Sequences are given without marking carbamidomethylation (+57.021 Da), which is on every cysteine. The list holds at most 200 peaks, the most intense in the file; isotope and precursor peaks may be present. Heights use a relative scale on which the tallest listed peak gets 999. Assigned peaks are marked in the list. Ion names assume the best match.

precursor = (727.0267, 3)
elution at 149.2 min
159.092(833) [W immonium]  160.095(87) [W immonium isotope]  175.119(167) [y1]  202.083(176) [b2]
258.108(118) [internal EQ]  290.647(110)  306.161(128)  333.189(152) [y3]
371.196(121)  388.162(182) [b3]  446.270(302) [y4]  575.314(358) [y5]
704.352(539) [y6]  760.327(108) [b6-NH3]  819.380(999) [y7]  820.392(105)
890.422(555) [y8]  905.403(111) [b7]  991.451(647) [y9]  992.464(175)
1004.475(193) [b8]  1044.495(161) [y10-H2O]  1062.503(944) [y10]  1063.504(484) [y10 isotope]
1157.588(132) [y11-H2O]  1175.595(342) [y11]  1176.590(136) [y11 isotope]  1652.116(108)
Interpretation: SNWFLEQVIATADEELASR - high
Mods: none
Formula: C96H147N25O33
Mass error: -0.5 ppm
Protein match: Aminopeptidase (pepC, A0AAX1K125)
Species: Streptococcus mutans
Precursor neutral mass: 2178.058 Da
Order not fixed by the main ion series: S1-N2, F4-Q7, A17-S18

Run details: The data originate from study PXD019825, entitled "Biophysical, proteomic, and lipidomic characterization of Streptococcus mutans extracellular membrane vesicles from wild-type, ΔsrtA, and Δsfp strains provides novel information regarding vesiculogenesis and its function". This one is from Streptococcus mutans serotype C. Sample conditions: material: cytoplasmic membrane; medium: Terleckyj defined medium; genotype: sfp deletion. The digest was prepared with trypsin. Run on Q Exactive HF.